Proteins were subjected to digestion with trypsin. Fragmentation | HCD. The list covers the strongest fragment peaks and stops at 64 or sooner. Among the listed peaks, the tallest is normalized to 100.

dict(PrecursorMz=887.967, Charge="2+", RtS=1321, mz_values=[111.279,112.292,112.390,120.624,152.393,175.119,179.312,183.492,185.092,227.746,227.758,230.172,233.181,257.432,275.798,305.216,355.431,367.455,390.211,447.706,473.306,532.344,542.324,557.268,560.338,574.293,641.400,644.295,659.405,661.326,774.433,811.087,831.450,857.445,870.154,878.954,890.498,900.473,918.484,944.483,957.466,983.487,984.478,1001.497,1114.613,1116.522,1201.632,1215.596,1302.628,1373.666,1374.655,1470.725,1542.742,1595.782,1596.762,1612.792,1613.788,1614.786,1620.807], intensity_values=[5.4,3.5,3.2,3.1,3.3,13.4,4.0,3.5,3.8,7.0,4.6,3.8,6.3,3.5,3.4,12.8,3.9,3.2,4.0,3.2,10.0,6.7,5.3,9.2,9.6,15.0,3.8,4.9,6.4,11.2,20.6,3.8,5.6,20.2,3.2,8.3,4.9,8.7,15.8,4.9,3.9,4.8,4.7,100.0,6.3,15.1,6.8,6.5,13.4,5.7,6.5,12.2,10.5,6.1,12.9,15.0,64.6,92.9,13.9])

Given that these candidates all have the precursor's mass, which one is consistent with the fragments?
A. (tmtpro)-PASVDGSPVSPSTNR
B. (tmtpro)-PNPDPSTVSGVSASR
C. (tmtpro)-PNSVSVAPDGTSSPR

A. Matched b and y ions: 19 for A, 2 for B and 2 for C.

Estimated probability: 99%
Annotated peaks: 175.119 = y1, 185.092 = internal SP, 305.216 = whole tag, 390.211 = y3, 473.306 = b2, 532.344 = a3, 542.324 = b3-18, 557.268 = y5-17, 560.338 = b3, 574.293 = y5, 641.400 = b4-18, 644.295 = y6-17, 659.405 = b4, 661.326 = y6, 774.433 = b5, 831.450 = b6, 857.445 = y8, 878.954 = parent-18(2+), 900.473 = b7-18, 918.484 = b7, 944.483 = y9, 983.487 = y10-18, 984.478 = y10-17, 1001.497 = y10, 1114.613 = b9, 1116.522 = y11, 1201.632 = b10, 1215.596 = y12, 1302.628 = y13, 1373.666 = y14